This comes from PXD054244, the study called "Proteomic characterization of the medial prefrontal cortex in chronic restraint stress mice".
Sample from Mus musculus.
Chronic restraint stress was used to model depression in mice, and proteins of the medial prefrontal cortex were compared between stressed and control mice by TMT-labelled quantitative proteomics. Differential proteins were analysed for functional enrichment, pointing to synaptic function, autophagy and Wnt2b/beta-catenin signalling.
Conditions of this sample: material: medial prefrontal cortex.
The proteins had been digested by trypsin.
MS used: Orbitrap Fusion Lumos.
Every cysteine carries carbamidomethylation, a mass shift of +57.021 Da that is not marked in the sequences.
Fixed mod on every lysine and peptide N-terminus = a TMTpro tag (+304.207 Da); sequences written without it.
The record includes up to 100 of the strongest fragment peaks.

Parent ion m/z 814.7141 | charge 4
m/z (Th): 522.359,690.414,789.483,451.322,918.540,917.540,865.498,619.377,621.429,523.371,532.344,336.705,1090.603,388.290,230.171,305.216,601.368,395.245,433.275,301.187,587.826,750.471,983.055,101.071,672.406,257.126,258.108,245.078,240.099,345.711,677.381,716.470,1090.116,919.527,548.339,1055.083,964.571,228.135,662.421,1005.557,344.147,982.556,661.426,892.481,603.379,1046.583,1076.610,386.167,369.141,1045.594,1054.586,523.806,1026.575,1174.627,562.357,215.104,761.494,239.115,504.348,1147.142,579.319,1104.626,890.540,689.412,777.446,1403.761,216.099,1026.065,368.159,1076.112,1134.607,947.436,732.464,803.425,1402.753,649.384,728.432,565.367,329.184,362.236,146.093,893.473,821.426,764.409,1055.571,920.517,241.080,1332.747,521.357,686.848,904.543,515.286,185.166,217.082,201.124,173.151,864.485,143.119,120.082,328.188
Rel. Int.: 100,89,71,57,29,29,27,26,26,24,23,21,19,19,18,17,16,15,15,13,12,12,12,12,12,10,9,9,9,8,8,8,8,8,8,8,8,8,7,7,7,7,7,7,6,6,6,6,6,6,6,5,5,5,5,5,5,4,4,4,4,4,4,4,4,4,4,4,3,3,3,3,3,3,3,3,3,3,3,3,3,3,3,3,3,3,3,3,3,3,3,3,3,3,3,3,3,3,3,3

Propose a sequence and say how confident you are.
{"GAVSAVQQELDKESGALVDEVAK": "99%"}

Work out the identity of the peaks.
immonium Q: 101.071
internal-VD: 215.104
internal-SGA: 216.099
internal-ES: 217.082
internal-VQ: 228.135
internal-QE-H2O: 240.099
internal-DE: 245.078
internal-QQ: 257.126
internal-QE: 258.108
cleaved tag: 305.216
internal-LVD: 328.188
internal-AVSA: 329.184
internal-VDE: 344.147
b1: 362.236
internal-QQE-H2O: 368.159
internal-QQE: 386.167
b2: 433.275
y1: 451.322
a3: 504.348
y2: 522.359
b3: 532.344
internal-DK: 548.339
internal-KE: 562.357
b4-H2O: 601.368
b4: 619.377
y3: 621.429
internal-KES: 649.384
internal-LDK: 661.426
a5: 662.421
b5-H2O: 672.406
internal-DKE: 677.381
b5: 690.414
y4-H2O: 732.464
y4: 750.471
b6: 789.483
y5: 865.498
b7: 917.540
y12-H2O++: 918.540
y6: 964.571
b13++: 982.556
b13++ iso1: 983.055
b14++: 1026.065
b14++ iso1: 1026.575
b8: 1045.594
b15++: 1054.586
b15++ iso1: 1055.083
b11: 1402.753
b11 iso1: 1403.761